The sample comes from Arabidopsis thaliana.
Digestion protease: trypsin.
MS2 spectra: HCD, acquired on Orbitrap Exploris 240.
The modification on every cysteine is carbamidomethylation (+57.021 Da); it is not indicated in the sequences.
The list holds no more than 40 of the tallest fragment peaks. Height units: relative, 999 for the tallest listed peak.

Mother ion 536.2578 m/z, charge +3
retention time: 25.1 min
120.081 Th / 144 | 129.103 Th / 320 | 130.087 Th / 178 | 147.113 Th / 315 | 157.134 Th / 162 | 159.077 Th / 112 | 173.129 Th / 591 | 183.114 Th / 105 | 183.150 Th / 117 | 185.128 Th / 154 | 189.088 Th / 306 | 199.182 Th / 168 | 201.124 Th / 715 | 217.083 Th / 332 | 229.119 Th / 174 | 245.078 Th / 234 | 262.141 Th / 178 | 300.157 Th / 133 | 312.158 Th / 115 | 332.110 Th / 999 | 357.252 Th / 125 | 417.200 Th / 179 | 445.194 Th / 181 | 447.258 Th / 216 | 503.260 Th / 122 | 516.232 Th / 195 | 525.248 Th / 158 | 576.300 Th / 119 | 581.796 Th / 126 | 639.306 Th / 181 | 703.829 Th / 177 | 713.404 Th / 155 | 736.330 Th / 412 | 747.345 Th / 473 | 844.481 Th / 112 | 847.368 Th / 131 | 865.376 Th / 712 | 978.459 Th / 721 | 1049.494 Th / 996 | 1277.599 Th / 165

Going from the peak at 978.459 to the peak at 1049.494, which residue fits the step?
Observed 71.035, residue mass 71.037, matched to alanine (A).

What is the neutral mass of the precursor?
1605.752 Da, i.e. (m/z − 1.00728) × 3.

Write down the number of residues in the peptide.
It has 14 residues.

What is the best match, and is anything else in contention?
ISEDIALECEGKDK
ID confidence: very strong, 99%
Lower-ranked matches: none close

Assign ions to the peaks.
129.103  y1-H2O
130.087  y1-NH3
147.113  y1
157.134  int(IA-CO)
173.129  a2
183.114  b2-H2O
185.128  int(IA)
189.088  int(SE-CO)
201.124  b2
217.083  int(SE)
229.119  int(DI)
245.078  int(ED)
262.141  y2
300.157  int(DIA)
312.158  b3-H2O
332.110  int(SED)
417.200  a4
445.194  b4
447.258  y4
525.248  y9^2
576.300  y5
581.796  y10^2
639.306  y11^2
703.829  y12^2
736.330  y6
747.345  y13^2
847.368  y7-H2O
865.376  y7
978.459  y8
1049.494  y9
1277.599  y11

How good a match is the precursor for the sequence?
Computed m/z 536.2591, giving -2.5 ppm error.

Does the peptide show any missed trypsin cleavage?
Yes; the enzyme missed 1, after K12.